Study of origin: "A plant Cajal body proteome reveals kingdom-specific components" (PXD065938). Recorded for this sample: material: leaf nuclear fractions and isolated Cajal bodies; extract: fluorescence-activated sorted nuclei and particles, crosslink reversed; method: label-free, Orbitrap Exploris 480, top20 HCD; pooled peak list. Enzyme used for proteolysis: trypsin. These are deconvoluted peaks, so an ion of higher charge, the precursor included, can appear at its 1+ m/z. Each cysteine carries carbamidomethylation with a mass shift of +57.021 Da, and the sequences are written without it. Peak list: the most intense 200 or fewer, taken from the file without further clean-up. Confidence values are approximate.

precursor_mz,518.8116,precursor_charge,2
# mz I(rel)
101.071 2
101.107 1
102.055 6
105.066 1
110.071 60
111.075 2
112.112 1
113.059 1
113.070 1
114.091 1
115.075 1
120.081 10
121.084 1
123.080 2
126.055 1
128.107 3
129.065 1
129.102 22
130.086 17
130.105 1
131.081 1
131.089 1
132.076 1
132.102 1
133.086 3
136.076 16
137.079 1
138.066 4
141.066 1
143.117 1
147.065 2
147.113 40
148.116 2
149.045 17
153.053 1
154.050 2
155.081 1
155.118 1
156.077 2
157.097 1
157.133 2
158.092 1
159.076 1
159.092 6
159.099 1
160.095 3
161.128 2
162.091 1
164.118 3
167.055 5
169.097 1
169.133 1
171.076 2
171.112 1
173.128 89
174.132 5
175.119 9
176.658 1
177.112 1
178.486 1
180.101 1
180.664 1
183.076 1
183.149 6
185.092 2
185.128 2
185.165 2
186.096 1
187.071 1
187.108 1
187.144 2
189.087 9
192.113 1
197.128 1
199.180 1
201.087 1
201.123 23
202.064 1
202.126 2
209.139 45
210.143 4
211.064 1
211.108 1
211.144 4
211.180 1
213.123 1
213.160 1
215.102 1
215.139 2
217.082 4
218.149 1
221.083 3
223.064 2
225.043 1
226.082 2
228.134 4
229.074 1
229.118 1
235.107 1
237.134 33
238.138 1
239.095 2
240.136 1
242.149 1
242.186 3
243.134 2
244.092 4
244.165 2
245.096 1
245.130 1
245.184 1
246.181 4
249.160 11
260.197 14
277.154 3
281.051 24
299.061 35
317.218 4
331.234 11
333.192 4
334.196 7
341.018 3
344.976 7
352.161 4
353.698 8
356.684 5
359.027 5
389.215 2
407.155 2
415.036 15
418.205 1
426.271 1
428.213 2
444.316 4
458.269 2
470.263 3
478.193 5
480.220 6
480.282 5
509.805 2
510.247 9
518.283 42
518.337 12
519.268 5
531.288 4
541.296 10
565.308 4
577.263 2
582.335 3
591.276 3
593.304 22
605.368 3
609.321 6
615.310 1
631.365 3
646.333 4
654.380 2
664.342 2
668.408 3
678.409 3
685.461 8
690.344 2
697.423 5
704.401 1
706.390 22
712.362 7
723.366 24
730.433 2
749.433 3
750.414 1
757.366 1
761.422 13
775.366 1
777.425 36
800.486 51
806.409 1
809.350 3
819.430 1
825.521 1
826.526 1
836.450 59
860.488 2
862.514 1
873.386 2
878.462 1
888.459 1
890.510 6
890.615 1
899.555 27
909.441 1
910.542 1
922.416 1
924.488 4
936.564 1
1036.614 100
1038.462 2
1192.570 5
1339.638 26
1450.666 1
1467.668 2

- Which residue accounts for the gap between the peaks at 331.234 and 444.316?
  A difference of 113.082 is observed; it matches leucine or isoleucine (L/I), residue mass 113.084.

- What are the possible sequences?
  HVDGALLALK
Probability correct: 0.99

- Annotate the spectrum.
  101.107  imm(K)
110.071  imm(H)
111.075  imm(H) M+1
129.102  y1-H2O
130.086  y1-NH3
130.105  y1-H2O M+1
131.089  y1-NH3 M+1
147.113  y1
148.116  y1 M+1
209.139  a2
210.143  a2 M+1
237.134  b2
238.138  b2 M+1
242.149  int. GAL
242.186  y2-H2O
244.092  int. DGA
245.096  int. DGA M+1
260.197  y2
331.234  y3
352.161  b3
353.698  b7++
389.215  b8++
444.316  y4
480.220  b5
509.805  parent-H2O++
565.308  a6
593.304  b6
685.461  y7
706.390  b7
749.433  a8
777.425  b8
800.486  y8
862.514  a9
890.510  b9
899.555  y9
1036.614  parent